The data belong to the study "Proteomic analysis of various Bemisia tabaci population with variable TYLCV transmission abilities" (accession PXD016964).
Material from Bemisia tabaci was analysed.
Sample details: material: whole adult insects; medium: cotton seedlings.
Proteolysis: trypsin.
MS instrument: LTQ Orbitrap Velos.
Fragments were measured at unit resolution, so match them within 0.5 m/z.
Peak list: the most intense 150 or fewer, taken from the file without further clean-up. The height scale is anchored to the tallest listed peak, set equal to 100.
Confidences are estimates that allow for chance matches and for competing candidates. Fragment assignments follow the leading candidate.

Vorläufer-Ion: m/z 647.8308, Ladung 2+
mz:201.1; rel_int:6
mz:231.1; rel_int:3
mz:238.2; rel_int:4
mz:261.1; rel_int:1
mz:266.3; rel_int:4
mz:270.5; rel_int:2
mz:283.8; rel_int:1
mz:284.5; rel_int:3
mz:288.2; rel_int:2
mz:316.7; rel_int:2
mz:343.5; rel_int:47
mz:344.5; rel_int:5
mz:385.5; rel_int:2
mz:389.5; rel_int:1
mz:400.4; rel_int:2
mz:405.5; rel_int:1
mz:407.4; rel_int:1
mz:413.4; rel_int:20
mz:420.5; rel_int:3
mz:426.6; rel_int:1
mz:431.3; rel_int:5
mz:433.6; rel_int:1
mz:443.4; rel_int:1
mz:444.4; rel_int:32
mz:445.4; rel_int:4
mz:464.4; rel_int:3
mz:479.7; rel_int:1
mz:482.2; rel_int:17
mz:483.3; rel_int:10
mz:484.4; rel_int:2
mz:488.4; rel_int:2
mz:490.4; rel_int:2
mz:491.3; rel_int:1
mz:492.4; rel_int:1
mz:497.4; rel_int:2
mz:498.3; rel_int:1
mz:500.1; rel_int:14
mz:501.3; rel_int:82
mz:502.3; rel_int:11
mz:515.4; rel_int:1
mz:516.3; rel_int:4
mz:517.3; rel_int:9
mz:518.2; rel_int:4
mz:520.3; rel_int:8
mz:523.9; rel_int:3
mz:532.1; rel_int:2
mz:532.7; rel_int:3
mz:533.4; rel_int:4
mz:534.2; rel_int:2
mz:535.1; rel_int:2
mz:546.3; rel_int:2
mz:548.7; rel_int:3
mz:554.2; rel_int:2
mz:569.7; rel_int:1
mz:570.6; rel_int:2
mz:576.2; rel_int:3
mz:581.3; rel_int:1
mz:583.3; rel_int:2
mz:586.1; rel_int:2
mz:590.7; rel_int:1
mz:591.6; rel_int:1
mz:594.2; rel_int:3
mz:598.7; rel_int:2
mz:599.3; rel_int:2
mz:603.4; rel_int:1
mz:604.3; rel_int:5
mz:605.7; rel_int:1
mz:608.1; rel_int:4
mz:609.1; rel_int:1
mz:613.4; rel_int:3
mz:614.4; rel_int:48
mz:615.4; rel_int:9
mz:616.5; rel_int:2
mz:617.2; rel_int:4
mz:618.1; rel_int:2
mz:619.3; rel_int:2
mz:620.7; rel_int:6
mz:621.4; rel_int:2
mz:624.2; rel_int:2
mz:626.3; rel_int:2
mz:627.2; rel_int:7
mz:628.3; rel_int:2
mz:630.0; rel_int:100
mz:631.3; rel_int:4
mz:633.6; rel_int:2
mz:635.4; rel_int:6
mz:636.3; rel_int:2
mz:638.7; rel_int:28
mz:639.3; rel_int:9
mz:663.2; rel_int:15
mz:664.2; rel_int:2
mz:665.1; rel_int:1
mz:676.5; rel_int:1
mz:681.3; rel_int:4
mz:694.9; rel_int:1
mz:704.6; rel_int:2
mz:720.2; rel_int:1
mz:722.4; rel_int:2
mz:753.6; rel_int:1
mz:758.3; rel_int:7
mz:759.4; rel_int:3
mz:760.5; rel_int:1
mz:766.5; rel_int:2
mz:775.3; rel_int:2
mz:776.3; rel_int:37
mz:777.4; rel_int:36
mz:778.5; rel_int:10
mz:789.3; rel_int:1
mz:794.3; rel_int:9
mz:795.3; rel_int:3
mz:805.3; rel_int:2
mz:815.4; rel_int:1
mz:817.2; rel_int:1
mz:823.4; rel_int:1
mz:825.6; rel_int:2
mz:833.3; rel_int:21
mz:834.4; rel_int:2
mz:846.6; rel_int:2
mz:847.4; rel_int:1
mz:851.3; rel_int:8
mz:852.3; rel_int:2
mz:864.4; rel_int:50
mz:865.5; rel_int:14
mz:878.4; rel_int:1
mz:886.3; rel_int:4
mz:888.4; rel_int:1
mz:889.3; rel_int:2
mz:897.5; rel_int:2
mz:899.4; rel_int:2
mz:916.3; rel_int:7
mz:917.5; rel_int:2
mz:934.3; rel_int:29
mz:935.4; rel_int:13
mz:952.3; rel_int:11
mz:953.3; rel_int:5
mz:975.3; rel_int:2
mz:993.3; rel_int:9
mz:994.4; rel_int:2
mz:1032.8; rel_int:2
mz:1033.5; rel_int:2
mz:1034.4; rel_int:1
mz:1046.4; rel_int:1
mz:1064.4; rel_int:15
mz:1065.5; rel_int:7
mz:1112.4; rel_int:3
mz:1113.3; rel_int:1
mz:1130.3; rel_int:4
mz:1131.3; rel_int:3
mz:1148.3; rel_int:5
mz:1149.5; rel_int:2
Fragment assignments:
  501.3 y5
  864.4 y8
  614.4 y6
  343.5 y3
  776.3 b7-H2O
  777.4 y7
  444.4 y4
  934.3 b9-H2O
  638.7 parent-H2O++
  833.3 b8-H2O
  1064.4 y10
  663.2 b6-H2O
  500.1 b5-H2O
  865.5 y8 M+1
  935.4 b9-H2O M+1
  952.3 b9
  502.3 y5 M+1
  778.5 y7 M+1
  993.3 y9
  794.3 b7
  615.4 y6 M+1
  851.3 b8
  1065.5 y10 M+1
  953.3 b9 M+1
  431.3 b4
  681.3 b6
  445.4 y4 M+1
  795.3 b7 M+1
  231.1 b2
  834.4 b8-H2O M+1
  664.2 b6-H2O M+1
  994.4 y9 M+1
  852.3 b8 M+1
Rank 1: ETAESYLGTPVK 0.99
Chemical formula: C57H91N13O21; Calculated mass: 1293.6452 Da; Intensity explained: 58%; Backbone bonds with an ion: 8 of 11; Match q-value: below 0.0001; Precursor neutral mass: 1293.647 Da; Order taken from the database: E1-T2, P10-K12